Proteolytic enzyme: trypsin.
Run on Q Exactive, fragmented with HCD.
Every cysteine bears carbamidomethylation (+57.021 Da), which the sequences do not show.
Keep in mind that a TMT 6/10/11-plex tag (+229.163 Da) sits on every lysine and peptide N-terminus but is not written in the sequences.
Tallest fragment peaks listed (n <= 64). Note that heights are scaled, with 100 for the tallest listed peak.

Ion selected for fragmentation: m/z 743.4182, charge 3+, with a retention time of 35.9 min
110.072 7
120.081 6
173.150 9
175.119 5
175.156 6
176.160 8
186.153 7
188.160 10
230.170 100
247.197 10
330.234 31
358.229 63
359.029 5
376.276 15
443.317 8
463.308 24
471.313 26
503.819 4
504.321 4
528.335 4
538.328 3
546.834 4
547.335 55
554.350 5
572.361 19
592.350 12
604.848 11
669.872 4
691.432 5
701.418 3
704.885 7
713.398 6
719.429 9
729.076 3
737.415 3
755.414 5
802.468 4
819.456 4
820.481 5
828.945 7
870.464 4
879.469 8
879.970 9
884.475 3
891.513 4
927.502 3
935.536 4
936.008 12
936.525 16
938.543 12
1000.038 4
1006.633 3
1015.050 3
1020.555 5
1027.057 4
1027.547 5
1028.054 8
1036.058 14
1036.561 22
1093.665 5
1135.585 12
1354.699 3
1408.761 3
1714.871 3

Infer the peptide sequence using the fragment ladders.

At charge 3+, a precursor m/z of 743.4182 gives a neutral mass of 2227.233 Da.

y ions in order from the C-terminus, measured from water plus a proton (19.018):
y1 376.276: +357.258 = K(+229.16)
y2 463.308: +87.032 = S
y3 592.350: +129.042 = E
y5 1006.633: +414.283 = tentatively G + K(+229.16), order unknown
y6 1093.665: +87.032 = S
y? 1408.761: +315.096 = a stretch that the mass alone does not identify
From the last y ion to the intact peptide (MH+): 819.48 = a stretch that the mass alone does not identify

b ions in order from the N-terminus, measured from a proton (1.007):
b1 358.229: +357.222 = Q with the terminal +229.16
b2 471.313: +113.084 = L/I
b3 572.361: +101.048 = T
b4 719.429: +147.068 = F
b5 820.481: +101.052 = T
b6 891.513: +71.032 = A
b7 1020.555: +129.042 = E
b8 1135.585: +115.030 = D

Putting the steps together: QLTFTAEDS<414.283>ESK. This is not a full sequence. Mass does not tell L from I, so L stands for either.

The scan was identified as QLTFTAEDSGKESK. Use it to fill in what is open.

414.283 = GK(tmt) (calculated 414.279)
Peptide mass: 2227.230 Da (calculated).

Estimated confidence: 0.99
Assigned peaks:
  230.170 tag ion
  358.229 b1
  547.335 y6++
  330.234 a1
  471.313 b2
  463.308 y2
  572.361 b3
  376.276 y1
  936.008 y13++
  592.350 y3
  1135.585 b8
  604.848 y7++
  879.970 y12++ iso1
  719.429 b4
  443.317 a2
  879.469 y12++
  704.885 y9++
  828.945 y11++
  120.081 imm F
  1093.665 y6
  820.481 b5
  755.414 y10++
  554.350 b3-H2O
  1020.555 b7
  691.432 a4
  802.468 b5-H2O
  503.819 y5++
  504.321 y5++ iso1
  891.513 b6
  870.464 y12-H2O++
  1006.633 y5
  1408.761 y9
  701.418 b4-H2O
  538.328 y6-H2O++
  927.502 y13-NH3++
  737.415 precursor-H2O+++